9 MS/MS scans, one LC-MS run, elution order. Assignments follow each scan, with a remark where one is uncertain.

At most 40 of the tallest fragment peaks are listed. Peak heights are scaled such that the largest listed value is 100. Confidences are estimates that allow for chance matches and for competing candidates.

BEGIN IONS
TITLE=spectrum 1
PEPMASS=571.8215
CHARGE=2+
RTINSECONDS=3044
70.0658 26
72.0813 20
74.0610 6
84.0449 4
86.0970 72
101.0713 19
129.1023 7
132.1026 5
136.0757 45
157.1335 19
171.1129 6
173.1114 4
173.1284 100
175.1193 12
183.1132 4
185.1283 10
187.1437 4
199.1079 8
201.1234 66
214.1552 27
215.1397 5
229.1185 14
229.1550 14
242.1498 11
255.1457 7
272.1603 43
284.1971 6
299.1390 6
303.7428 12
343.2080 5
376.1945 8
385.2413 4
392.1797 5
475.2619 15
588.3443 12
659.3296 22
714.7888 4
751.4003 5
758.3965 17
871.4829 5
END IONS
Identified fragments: 70.0658 [P immonium], 72.0813 [V immonium], 74.0610 [a1+], 86.0970 [L/I immonium], 157.1335 [internal AI-CO], 171.1129 [internal VA], 173.1284 [a2+], 175.1193 [y1+], 183.1132 [b2-H2O+], 185.1283 [internal AI], 201.1234 [b2+], 255.1457 [y2-NH3+], 272.1603 [b3+], 284.1971 [internal VAI], 343.2080 [y3+], 385.2413 [b4+], 659.3296 [y6+], 758.3965 [y7+]
Ranked matches: {"TVAIVANMAPR": "99%"}
PTMs: none
Formula: C49H87N15O14S
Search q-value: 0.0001
Protein match: Methionine--tRNA ligase (metG, A0A3F3HG39)
Protein's organism: Fructobacillus tropaeoli
Likely also present: IDYYLVSNR (2+), giving 229.1185 [b2+], 376.1945 [y3+], 392.1797 [b3+], 475.2619 [y4+], 588.3443 [y5+]

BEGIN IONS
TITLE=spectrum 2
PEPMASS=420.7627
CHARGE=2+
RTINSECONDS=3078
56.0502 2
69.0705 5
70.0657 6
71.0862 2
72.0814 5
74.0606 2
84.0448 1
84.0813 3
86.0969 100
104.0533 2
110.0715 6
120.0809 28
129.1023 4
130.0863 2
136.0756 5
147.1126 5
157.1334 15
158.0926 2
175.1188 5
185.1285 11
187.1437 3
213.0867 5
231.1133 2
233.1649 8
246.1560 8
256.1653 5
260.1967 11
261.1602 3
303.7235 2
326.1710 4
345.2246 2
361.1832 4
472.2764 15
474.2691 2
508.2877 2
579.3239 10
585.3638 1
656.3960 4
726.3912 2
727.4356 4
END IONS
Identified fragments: 70.0657 [P immonium], 84.0813 [K-NH3 immonium], 86.0969 [L/I immonium], 129.1023 [y1-H2O+], 130.0863 [y1-NH3+], 147.1126 [y1+], 157.1334 [a2+], 185.1285 [b2+], 213.0867 [internal PD], 256.1653 [b3+], 260.1967 [y2+], 326.1710 [internal LPD], 472.2764 [y4+], 585.3638 [y5+], 656.3960 [y6+], 727.4356 [y7+]
Ranked matches: {"IAALPDLK": "99%"}
PTMs: none
Formula: C39H69N9O11
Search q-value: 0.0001
Protein match: Exopolysaccharide export protein/domain GumC/Wzc1 (GumC) (R53137_KAKDMLNK_00104, A0ABN9YNG7)
Protein's organism: Fructobacillus tropaeoli
Likely also present: IFAYGIR (2+), giving 175.1188 [y1+], 261.1602 [b2+], 345.2246 [y3+], 508.2877 [y4+], 579.3239 [y5+], 726.3912 [y6+]

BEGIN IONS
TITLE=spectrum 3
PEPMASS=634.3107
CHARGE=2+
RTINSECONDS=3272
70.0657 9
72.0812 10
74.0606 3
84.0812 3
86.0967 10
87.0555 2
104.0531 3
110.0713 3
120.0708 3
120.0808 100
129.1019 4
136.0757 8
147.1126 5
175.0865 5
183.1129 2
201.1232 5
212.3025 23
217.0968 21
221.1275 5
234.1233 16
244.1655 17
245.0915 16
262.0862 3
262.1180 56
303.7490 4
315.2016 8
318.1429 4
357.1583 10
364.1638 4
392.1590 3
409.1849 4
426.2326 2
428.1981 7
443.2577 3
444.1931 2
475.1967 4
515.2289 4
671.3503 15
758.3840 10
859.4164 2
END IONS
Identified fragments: 70.0657 [P immonium], 74.0606 [T immonium], 84.0812 [K-NH3 immonium], 87.0555 [N immonium], 104.0531 [M immonium], 120.0808 [F immonium], 129.1019 [y1-H2O+], 147.1126 [y1+], 234.1233 [a2+], 244.1655 [y2+], 245.0915 [b2-NH3+], 262.1180 [b2+], 315.2016 [y3+], 357.1583 [internal PMQ], 392.1590 [b3-NH3+], 409.1849 [b3+], 426.2326 [y4-NH3+], 428.1981 [internal PMQA], 443.2577 [y4+], 444.1931 [internal SPMQ], 671.3503 [y6+], 758.3840 [y7+]
Ranked matches: {"FNFTSPMQAPK": "99%"}
PTMs: none
Formula: C58H86N14O16S
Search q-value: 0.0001
Protein match: Large ribosomal subunit protein uL5 (rplE, A0A3F3HBK9)
Protein's organism: Fructobacillus tropaeoli

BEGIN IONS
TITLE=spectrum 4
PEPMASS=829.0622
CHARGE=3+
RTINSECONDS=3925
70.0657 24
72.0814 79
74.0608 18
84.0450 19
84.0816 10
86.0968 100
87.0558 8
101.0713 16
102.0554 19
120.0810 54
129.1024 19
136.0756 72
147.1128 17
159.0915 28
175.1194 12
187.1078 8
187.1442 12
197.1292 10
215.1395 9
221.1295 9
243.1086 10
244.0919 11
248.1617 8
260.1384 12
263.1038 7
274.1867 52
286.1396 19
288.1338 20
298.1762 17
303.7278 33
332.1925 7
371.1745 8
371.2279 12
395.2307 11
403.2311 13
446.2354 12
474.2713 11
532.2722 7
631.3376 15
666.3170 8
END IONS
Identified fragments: 72.0814 [V immonium], 74.0608 [y1++], 84.0450 [E-H2O immonium], 84.0816 [K-NH3 immonium], 86.0968 [L/I immonium], 87.0558 [N immonium], 101.0713 [Q immonium], 102.0554 [E immonium], 120.0810 [F immonium], 129.1024 [a2+], 147.1128 [y1+], 243.1086 [internal ANG], 332.1925 [y3+], 403.2311 [y4+], 532.2722 [y5+], 631.3376 [y6+]
Ranked matches: {"GVSDLANGESSVTFDEFVVEAGQK": "60%"}

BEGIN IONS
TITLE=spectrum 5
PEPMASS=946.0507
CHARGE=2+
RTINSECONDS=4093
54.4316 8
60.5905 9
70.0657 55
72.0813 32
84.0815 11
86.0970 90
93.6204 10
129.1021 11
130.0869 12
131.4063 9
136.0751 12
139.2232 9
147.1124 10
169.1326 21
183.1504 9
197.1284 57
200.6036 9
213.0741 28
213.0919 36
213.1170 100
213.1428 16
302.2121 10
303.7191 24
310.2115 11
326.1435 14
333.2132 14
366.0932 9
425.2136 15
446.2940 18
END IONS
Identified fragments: 70.0657 [P immonium], 72.0813 [V immonium], 84.0815 [K-NH3 immonium], 86.0970 [L/I immonium], 129.1021 [y1-H2O+], 130.0869 [y1-NH3+], 147.1124 [y1+], 169.1326 [a2+], 197.1284 [b2+], 310.2115 [b3+], 326.1435 [internal PNN], 333.2132 [y3+], 425.2136 [internal PNNV], 446.2940 [y4+]
Ranked matches: {"VPLPNNVEIQVEILSVK": "90%"}
PTMs: none
Formula: C86H147N21O26
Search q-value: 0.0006
Protein match: Transcription elongation factor GreA (greA, A0A3F3H8M5)
Protein's organism: Fructobacillus tropaeoli

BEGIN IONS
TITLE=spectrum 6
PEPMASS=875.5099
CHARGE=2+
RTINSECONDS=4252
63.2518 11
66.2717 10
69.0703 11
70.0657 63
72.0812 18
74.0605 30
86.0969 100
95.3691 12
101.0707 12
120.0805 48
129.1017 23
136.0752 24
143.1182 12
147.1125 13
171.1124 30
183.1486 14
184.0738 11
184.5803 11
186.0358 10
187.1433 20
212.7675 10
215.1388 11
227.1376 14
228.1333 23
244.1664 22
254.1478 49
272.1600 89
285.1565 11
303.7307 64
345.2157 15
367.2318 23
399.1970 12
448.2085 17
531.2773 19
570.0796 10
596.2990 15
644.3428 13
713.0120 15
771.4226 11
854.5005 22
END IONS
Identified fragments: 70.0657 [P immonium], 74.0605 [T immonium], 86.0969 [L/I immonium], 129.1017 [y1-H2O+], 143.1182 [a2+], 147.1125 [y1+], 171.1124 [b2+], 187.1433 [internal LT-CO], 215.1388 [internal LT], 227.1376 [y2-NH3+], 228.1333 [internal LN], 244.1664 [y2+], 254.1478 [b3-H2O+], 272.1600 [b3+], 285.1565 [internal NGI], 345.2157 [y3+], 367.2318 [b4-H2O+], 399.1970 [internal LNNG], 531.2773 [y5+], 596.2990 [b6-NH3+], 854.5005 [y8+]
Ranked matches: {"GLTLNNGILPILADTPK": "90%"}
PTMs: none
Formula: C79H136N20O24
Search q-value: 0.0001
Protein match: Pyruvate kinase (FTRO_0020520, A0A3F3GXP2)
Protein's organism: Fructobacillus tropaeoli

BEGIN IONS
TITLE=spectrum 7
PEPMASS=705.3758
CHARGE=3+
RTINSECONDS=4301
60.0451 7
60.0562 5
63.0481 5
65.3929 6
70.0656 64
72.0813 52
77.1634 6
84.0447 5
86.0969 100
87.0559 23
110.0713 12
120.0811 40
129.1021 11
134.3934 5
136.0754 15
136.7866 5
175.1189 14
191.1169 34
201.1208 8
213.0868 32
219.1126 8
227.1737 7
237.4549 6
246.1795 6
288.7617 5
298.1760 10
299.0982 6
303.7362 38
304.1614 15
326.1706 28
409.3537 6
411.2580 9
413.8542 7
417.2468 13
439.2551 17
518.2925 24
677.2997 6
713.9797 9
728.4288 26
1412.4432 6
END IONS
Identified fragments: 60.0451 [S immonium], 70.0656 [P immonium], 72.0813 [V immonium], 84.0447 [E-H2O immonium], 86.0969 [L/I immonium], 87.0559 [N immonium], 120.0811 [F immonium], 175.1189 [y1+], 191.1169 [a2+], 213.0868 [internal PD], 219.1126 [b2+], 227.1737 [internal II], 304.1614 [y2+], 326.1706 [internal PDI], 417.2468 [y3+], 439.2551 [internal PDII], 518.2925 [y4+], 728.4288 [y6+]
Ranked matches: {"AFPDIILSVDSNNPITIER": "90%"}
PTMs: none
Formula: C94H152N24O31
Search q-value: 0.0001

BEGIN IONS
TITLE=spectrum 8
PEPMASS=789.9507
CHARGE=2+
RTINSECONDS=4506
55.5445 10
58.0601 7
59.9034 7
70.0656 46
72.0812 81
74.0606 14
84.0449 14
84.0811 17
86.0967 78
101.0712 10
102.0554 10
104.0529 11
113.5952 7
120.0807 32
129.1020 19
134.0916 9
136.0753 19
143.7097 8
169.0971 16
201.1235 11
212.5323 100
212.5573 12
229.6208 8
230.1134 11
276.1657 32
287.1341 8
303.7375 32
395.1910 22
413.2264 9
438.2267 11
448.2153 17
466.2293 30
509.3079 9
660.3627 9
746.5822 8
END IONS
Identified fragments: 70.0656 [P immonium], 72.0812 [V immonium], 74.0606 [T immonium], 84.0449 [a1+], 86.0967 [L/I immonium], 101.0712 [Q immonium], 169.0971 [internal PA], 276.1657 [y2+], 395.1910 [b4+], 448.2153 [y4+], 466.2293 [b5+], 509.3079 [internal PAIQV], 660.3627 [y6+]
Ranked matches: {"(pyro)-QVSPAIQVILVGDTR": "90%"}
PTMs: cyclisation to pyroglutamate on the N-terminus
Formula: C70H119N19O22
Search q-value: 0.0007
Protein match: Coenzyme A biosynthesis bifunctional protein CoaBC (coaBC, A0ABM9MSA5)
Protein's organism: Fructobacillus tropaeoli

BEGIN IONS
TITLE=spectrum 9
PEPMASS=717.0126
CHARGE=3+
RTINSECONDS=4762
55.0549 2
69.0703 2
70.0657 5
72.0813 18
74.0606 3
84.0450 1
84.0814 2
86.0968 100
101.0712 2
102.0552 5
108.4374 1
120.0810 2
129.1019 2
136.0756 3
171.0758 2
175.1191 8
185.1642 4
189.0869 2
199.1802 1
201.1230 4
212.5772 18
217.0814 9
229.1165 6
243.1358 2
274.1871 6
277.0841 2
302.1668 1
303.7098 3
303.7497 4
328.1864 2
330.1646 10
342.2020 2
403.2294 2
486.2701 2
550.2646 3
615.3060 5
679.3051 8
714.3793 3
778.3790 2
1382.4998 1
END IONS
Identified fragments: 72.0813 [V immonium], 74.0606 [a1+], 84.0450 [E-H2O immonium], 86.0968 [L/I immonium], 102.0552 [E immonium], 175.1191 [y1+], 189.0869 [a2+], 201.1230 [internal DL-CO], 217.0814 [b2+], 229.1165 [internal DL], 243.1358 [internal EL], 274.1871 [y2+], 277.0841 [internal EM(ox)], 302.1668 [a3+], 328.1864 [internal DLV], 330.1646 [b3+], 342.2020 [internal LID], 403.2294 [y3+], 486.2701 [y4-CH4SO+], 550.2646 [y4+], 615.3060 [y5-CH4SO+], 679.3051 [y5+], 714.3793 [y6-CH4SO+], 778.3790 [y6+]
Ranked matches: {"TDLVDDEELIDLVEM(ox)EVR": "90%"}
PTMs: oxidation on M15
Formula: C90H149N21O37S
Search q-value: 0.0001
Protein match: Elongation factor Tu (tuf, A0A3F3H228)
Protein's organism: Fructobacillus tropaeoli

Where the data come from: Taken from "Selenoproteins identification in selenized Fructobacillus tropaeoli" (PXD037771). Origin (species): Fructobacillus tropaeoli. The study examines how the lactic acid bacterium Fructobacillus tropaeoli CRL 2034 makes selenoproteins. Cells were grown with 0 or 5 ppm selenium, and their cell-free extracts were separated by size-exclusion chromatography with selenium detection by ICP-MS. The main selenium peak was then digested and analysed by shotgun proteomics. Experimental condition: strain: CRL 2034; material: cell-free extract; medium: MRSf; time: 24 h growth; extract: size-exclusion chromatography selenium peak fraction, trypsin digest. Proteins were subjected to digestion with trypsin. The fragmentation method was HCD, and the measurements were made on Q Exactive HF.